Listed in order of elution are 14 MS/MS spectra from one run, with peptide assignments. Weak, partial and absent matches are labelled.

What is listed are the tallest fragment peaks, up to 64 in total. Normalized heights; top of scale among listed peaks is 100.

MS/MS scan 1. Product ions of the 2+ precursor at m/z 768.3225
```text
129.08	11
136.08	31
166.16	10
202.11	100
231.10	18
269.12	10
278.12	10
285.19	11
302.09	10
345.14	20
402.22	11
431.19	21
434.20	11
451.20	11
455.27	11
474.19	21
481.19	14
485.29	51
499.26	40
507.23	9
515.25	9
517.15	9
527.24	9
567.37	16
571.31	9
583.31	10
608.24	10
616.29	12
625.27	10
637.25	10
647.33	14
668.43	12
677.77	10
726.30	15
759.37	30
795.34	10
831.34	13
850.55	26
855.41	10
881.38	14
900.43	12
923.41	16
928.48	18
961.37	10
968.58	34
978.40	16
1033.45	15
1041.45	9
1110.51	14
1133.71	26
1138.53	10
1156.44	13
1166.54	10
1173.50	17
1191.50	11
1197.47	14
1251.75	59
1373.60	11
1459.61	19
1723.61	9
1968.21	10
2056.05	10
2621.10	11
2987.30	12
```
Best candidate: NTEEAANTM(ox)VNYY
Match probability: 90%
Mods: oxidation on M9
Monoisotopic mass: 1534.6246 Da
Error: +3.8 ppm
Bond coverage: 4 of 12
Residues whose order the peaks leave open: N1-E3, A5-M9, V10-N11
Peak annotations:
136.08 → immonium Y
345.14 → b3
474.19 → b4
978.40 → b9
1173.50 → b11-H2O
1191.50 → b11

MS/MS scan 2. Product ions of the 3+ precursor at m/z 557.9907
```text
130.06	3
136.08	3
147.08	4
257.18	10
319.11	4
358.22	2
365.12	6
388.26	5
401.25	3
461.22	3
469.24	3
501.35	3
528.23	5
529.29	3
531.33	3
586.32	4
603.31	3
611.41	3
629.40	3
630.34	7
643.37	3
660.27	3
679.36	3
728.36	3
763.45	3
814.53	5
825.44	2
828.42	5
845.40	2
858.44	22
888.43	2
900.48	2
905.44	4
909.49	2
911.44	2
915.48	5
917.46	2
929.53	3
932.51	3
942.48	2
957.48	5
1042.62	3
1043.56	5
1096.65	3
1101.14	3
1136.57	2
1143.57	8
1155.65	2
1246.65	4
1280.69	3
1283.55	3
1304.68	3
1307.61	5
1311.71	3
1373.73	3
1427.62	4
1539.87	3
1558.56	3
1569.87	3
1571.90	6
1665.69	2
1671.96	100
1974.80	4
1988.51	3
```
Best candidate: GARMITIDGKQIKLQ
Match probability: 99%
Mods: none
Monoisotopic mass: 1670.9502 Da
Error: +0.1 ppm
Bond coverage: 9 of 14
Residues whose order the peaks leave open: G1-I5, K13-L14
Peak annotations:
147.08 → y1
388.26 → y3
501.35 → y4
529.29 → b5
586.32 → b11^2
629.40 → y5
630.34 → b6
763.45 → b14^2
814.53 → y7
858.44 → b8
915.48 → b9
929.53 → y8
1042.62 → y9
1043.56 → b10
1671.96 → precursor

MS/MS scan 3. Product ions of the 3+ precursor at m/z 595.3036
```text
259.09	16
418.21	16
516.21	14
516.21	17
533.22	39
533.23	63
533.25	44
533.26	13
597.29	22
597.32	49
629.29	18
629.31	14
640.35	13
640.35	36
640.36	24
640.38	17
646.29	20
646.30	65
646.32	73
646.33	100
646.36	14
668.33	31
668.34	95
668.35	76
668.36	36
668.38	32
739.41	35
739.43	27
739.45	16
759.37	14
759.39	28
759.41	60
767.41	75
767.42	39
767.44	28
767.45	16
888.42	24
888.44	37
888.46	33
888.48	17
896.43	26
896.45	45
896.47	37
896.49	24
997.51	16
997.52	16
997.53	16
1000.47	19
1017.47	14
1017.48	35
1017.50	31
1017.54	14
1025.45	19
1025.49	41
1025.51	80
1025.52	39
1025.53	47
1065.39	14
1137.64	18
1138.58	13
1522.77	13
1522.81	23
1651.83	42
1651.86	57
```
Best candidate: RAQSPGAVEEILDREN
Match probability: 99%
Mods: none
Monoisotopic mass: 1782.8860 Da
Error: +1.6 ppm
Bond coverage: 10 of 15
Residues whose order the peaks leave open: R1-G6
Peak annotations:
418.21 → y3
516.21 → y4-NH3
533.23 → y4
597.32 → b6
629.29 → y5-NH3
640.35 → a7
646.32 → y5
668.35 → b7
759.41 → y6
767.42 → b8
888.44 → y7
896.47 → b9
997.51 → a10
1000.47 → y8-NH3
1017.48 → y8
1025.51 → b10
1138.58 → b11
1522.81 → b14
1651.83 → b15

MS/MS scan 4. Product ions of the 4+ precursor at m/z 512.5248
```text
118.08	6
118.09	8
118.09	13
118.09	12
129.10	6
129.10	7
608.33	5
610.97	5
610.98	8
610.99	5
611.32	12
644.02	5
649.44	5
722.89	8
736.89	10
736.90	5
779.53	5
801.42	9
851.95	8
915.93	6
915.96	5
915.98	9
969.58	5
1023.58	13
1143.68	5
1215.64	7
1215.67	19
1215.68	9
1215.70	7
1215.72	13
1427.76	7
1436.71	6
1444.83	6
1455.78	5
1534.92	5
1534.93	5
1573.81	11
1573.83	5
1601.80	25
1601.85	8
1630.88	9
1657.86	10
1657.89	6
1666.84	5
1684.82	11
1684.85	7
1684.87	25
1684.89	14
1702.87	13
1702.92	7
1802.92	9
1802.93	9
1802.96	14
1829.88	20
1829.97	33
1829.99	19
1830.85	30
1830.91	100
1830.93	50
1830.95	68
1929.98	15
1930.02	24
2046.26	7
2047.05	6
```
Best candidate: IKVRWFRNDQEETAGVV
Match probability: 90%
Mods: none
Monoisotopic mass: 2046.0647 Da
Error: +2.6 ppm
Bond coverage: 6 of 16
Residues whose order the peaks leave open: I1-D9, Q10-E11, A14-G15
Peak annotations:
118.09 → y1
608.33 → b9^2
610.98 → b15^3
611.32 → b15^3+i
736.89 → b11^2
801.42 → b12^2
851.95 → b13^2
915.96 → b15^2
969.58 → b7-NH3
1215.68 → b9
1573.83 → a12
1601.80 → b12
1684.85 → b13-H2O
1702.87 → b13
1802.93 → a15
1830.93 → b15
1929.98 → b16

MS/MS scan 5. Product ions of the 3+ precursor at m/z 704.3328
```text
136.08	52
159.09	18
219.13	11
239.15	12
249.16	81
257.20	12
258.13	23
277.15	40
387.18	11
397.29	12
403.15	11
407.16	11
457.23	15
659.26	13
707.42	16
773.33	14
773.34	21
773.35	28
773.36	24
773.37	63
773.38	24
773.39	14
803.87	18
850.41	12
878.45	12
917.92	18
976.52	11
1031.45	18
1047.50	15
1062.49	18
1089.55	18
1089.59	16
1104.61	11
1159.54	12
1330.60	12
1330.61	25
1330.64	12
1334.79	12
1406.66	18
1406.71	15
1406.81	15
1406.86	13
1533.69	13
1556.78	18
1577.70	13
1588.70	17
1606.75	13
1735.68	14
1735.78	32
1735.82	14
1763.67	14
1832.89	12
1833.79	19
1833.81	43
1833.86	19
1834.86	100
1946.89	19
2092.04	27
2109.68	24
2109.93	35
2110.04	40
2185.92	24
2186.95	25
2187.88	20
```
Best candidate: YIVEFEGNKEEPGRWEE
Match probability: 99%
Mods: none
Monoisotopic mass: 2109.9643 Da
Error: +5.8 ppm
Bond coverage: 8 of 16
Residues whose order the peaks leave open: Y1-I2, F5-E6, G7-N8, P12-W15
Peak annotations:
136.08 → immonium Y
159.09 → immonium W
249.16 → a2
277.15 → b2
387.18 → y6^2
773.36 → y6
803.87 → y13^2
917.92 → y15^2
1031.45 → y8
1159.54 → y9
1330.60 → y11
1588.70 → y13-H2O
1735.78 → y14
1834.86 → b15
1946.89 → b16-NH3

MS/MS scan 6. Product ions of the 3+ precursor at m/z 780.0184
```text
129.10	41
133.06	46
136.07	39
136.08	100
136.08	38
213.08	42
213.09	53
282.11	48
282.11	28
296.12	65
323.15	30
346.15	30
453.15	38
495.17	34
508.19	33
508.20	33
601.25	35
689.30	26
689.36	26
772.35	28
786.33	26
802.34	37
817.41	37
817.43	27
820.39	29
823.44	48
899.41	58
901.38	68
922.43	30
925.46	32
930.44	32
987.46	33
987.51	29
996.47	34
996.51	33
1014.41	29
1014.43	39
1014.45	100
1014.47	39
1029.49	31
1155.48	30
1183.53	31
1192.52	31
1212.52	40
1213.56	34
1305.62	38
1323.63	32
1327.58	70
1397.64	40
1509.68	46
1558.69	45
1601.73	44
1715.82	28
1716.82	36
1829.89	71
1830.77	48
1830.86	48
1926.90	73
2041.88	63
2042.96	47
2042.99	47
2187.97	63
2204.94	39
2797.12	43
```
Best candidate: DPSVYHSDIPKWYQNPDYN
Match probability: 90%
Mods: none
Monoisotopic mass: 2337.0338 Da
Error: -0.2 ppm
Bond coverage: 9 of 18
Residues whose order the peaks leave open: D1-P2, S3-H6, P10-Q14, P16-D17
Peak annotations:
133.06 → y1
136.08 → immonium Y
213.09 → b2
282.11 → b3-H2O
296.12 → y2
508.20 → y4
786.33 → b7
817.41 → internal PKWYQN
820.39 → y13^2
901.38 → b8
996.47 → b9-H2O
1014.45 → b9
1716.82 → b14
1830.86 → b15
2042.96 → b17
2187.97 → b18-H2O

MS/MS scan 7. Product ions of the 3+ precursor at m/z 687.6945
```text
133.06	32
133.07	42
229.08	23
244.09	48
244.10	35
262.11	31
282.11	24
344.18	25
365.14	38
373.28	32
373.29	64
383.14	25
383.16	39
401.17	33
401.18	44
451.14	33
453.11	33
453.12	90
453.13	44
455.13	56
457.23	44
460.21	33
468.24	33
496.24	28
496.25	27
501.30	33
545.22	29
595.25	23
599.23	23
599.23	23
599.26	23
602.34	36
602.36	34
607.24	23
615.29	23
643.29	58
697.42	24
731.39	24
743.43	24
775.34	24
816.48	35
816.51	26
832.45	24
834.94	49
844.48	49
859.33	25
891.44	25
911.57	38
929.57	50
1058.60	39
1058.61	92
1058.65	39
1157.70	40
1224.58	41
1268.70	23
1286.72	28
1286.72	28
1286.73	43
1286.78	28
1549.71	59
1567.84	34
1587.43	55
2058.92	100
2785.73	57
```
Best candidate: TLTGKTITLEVEPSDTIEN
Match probability: 90%
Mods: none
Monoisotopic mass: 2060.0525 Da
Error: +4.4 ppm
Bond coverage: 7 of 18
Residues whose order the peaks leave open: T1-K5, I7-T8, V11-E12, P13-I17, E18-N19
Peak annotations:
244.10 → y2-H2O
262.11 → y2
501.30 → b5
602.36 → b6
697.42 → b7-H2O
775.34 → y7
816.48 → b8
834.94 → b16-H2O^2
911.57 → b9-H2O
929.57 → b9
1058.60 → b10
1268.70 → b12-H2O
1286.72 → b12
1567.84 → b15-H2O

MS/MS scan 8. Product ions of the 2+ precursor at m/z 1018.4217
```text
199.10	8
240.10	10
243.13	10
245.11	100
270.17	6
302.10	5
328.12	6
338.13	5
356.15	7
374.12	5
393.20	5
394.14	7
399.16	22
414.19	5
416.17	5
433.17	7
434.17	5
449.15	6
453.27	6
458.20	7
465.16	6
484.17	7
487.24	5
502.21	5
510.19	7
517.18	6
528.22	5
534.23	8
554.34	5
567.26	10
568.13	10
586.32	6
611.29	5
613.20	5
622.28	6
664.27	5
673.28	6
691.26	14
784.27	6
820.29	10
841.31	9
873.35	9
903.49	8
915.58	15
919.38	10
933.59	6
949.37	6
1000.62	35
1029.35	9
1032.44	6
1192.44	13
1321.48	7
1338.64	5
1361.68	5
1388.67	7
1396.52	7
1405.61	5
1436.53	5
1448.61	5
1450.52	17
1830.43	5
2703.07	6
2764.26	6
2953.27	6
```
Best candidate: EQEDEPEGDYEEVLEPE
Match probability: 90%
Mods: none
Monoisotopic mass: 2034.8066 Da
Error: +10.9 ppm
Bond coverage: 7 of 16
Residues whose order the peaks leave open: E1-E5, P6-D9, L14-E15, P16-E17
Peak annotations:
240.10 → b2-H2O
245.11 → y2
356.15 → y3-H2O
374.12 → internal EDE
399.16 → internal PEGD
484.17 → b4-H2O
487.24 → y4
586.32 → y5
613.20 → b5-H2O
691.26 → internal PEGDYE
1029.35 → b9
1192.44 → b10
1321.48 → b11
1405.61 → y12
1450.52 → b12

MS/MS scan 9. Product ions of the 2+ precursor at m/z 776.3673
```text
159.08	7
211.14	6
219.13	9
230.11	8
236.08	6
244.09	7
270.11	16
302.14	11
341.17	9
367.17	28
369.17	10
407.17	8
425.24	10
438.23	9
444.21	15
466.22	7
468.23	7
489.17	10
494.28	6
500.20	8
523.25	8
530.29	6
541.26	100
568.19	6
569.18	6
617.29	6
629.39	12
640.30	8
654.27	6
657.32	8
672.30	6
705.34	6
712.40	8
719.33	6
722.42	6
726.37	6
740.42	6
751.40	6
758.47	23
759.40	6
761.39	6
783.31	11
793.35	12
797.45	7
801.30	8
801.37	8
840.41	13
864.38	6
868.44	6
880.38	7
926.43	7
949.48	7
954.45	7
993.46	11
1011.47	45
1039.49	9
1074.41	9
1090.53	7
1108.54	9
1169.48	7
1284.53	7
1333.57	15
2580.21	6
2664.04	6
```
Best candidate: GEAGDEELPLPPGDVG
Match probability: 60%
Peak annotations:
244.09 → internal AGD
444.21 → y5
523.25 → y6-H2O
541.26 → y6
751.40 → y8
783.31 → b8-H2O
880.38 → b9-H2O
993.46 → b10-H2O
1011.47 → b10
1108.54 → b11

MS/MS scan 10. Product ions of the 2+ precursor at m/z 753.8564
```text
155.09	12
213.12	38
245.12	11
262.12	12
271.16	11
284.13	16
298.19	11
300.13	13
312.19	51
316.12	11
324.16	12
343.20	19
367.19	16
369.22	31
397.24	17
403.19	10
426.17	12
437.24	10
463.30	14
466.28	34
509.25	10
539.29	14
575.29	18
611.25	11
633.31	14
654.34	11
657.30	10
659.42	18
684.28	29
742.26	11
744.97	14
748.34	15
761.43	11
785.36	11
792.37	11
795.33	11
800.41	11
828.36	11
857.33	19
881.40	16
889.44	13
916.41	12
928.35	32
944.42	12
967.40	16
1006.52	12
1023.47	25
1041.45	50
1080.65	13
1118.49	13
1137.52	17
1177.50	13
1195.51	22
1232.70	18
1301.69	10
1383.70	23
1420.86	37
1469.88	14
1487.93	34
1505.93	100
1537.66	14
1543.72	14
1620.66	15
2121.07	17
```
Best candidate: APDIDGDEDLPGPPV
Match probability: 90%
Mods: none
Monoisotopic mass: 1505.6886 Da
Error: +6.4 ppm
Bond coverage: 6 of 14
Residues whose order the peaks leave open: A1-D3, I4-D7, E8-D9, P13-V15
Peak annotations:
284.13 → b3
312.19 → y3
369.22 → y4
684.28 → b7
795.33 → b8-H2O
928.35 → b9
1041.45 → b10
1177.50 → b12-H2O
1195.51 → b12

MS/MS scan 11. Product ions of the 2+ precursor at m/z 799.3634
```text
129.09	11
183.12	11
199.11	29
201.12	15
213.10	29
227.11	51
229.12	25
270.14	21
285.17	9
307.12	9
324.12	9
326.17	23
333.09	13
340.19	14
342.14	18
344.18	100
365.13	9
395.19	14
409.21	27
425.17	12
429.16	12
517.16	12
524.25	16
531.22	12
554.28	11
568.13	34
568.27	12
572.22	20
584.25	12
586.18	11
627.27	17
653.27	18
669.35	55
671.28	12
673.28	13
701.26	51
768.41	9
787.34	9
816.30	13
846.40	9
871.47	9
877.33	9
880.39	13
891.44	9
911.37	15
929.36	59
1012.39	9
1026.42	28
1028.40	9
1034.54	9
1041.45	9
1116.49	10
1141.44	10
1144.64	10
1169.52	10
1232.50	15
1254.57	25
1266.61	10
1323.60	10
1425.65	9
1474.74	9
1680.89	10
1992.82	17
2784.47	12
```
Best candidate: IDPESEEEPDLPEV
Match probability: 99%
Mods: none
Monoisotopic mass: 1596.7043 Da
Error: +5.0 ppm
Bond coverage: 7 of 13
Residues whose order the peaks leave open: I1-D2, E4-E6, P12-V14
Peak annotations:
201.12 → a2
229.12 → b2
326.17 → b3
344.18 → y3
429.16 → internal DPES
554.28 → y5-H2O
653.27 → b6-H2O
669.35 → y6
671.28 → b6
701.26 → internal PESEEE
911.37 → b8-H2O
929.36 → b8
1026.42 → b9
1141.44 → b10

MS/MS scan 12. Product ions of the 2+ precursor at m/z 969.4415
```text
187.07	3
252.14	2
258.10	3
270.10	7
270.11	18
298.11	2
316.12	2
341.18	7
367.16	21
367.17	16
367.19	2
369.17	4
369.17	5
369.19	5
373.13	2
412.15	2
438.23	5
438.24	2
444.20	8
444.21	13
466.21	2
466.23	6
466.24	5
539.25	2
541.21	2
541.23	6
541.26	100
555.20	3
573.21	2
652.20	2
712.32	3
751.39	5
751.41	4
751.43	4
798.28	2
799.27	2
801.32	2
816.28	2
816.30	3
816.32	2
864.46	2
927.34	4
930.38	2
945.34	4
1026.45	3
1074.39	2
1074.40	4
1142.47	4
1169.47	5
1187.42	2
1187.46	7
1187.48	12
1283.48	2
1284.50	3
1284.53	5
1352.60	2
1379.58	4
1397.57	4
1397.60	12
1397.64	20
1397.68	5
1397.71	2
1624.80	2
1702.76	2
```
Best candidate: AGEEGEAGDEELPLPPGDVG
Match probability: 90%
Mods: none
Monoisotopic mass: 1936.8538 Da
Error: +7.6 ppm
Bond coverage: 8 of 19
Residues whose order the peaks leave open: A1-E6, A7-D9, P16-G20
Peak annotations:
187.07 → internal GE
252.14 → internal PPG
369.17 → internal PGDV
444.21 → y5
541.26 → y6
555.20 → b6-H2O
573.21 → b6
751.41 → y8
798.28 → b9-H2O
816.30 → b9
927.34 → b10-H2O
945.34 → b10
1074.39 → b11
1169.47 → b12-H2O
1187.48 → b12
1284.53 → b13
1379.58 → b14-H2O
1397.60 → b14

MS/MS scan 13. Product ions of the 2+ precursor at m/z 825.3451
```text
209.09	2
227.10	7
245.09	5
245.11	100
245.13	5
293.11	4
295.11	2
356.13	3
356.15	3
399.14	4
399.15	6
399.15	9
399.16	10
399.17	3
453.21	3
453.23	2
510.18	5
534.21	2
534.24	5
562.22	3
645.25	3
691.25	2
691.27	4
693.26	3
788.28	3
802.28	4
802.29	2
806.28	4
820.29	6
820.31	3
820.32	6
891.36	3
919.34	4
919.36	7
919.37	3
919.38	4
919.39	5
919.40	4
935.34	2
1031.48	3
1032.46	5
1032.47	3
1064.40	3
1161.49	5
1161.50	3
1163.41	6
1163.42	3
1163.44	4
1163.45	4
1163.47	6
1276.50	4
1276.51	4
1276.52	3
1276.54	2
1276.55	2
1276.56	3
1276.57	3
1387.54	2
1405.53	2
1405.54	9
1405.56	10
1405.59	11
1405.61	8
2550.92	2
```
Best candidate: DEPEGDYEEVLEPE
Match probability: 90%
Mods: none
Monoisotopic mass: 1648.6628 Da
Error: +7.8 ppm
Bond coverage: 6 of 13
Residues whose order the peaks leave open: D1-E2, P3-Y7, E9-V10, P13-E14
Peak annotations:
227.10 → y2-H2O
245.11 → y2
356.15 → y3-H2O
399.15 → internal PEGD
510.18 → b5-H2O
691.25 → internal PEGDYE
788.28 → b7-H2O
806.28 → b7
935.34 → b8
1161.50 → y10-H2O
1163.44 → b10
1276.52 → b11
1387.54 → b12-H2O
1405.56 → b12
1405.61 → y12

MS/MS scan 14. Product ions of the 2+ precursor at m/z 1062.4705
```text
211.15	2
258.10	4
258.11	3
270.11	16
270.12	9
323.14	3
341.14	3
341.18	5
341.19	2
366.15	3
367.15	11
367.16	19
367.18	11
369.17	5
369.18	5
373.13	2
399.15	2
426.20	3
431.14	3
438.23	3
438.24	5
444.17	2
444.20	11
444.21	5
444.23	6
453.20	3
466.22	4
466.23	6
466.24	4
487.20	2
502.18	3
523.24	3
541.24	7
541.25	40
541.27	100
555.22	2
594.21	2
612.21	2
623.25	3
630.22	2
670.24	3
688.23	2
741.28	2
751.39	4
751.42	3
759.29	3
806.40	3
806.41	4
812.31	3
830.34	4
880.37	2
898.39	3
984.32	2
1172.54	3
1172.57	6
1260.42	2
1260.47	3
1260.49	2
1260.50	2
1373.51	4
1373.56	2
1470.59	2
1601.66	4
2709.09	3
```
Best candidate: DAAGEEGEAGDEELPLPPGDVG
Match probability: 90%
Mods: none
Monoisotopic mass: 2122.9179 Da
Error: +4.0 ppm
Bond coverage: 9 of 21
Residues whose order the peaks leave open: D1-A3, G4-E5, E6-E8, G10-E13, P18-G22
Peak annotations:
258.11 → b3
367.16 → internal PPGD
369.18 → internal PGDV
426.20 → y5-H2O
431.14 → internal GDEE
444.17 → b5
444.21 → y5
523.24 → y6-H2O
541.27 → y6
555.22 → b6-H2O
741.28 → b8-H2O
751.39 → y8
759.29 → b8
812.31 → b9-H2O
830.34 → b9
1260.47 → b13
1373.51 → b14
1470.59 → b15

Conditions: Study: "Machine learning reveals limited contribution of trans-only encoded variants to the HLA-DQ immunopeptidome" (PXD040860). The sample analysed here came from Homo sapiens. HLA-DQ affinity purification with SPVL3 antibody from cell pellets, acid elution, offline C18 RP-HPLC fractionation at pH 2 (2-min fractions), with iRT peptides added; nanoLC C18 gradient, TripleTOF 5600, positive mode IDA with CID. Sample conditions: run type: fraction series; strain: IHW09023; material: HLA-homozygous B lymphoblastoid cells; medium: RPMI with 15% fetal bovine serum and sodium pyruvate; extract: HLA-DQ-bound peptides (SPVL3 antibody affinity eluate); fraction: RP-HPLC fraction 21. These are peptides measured without any protease digest. These spectra were measured on TripleTOF 5600.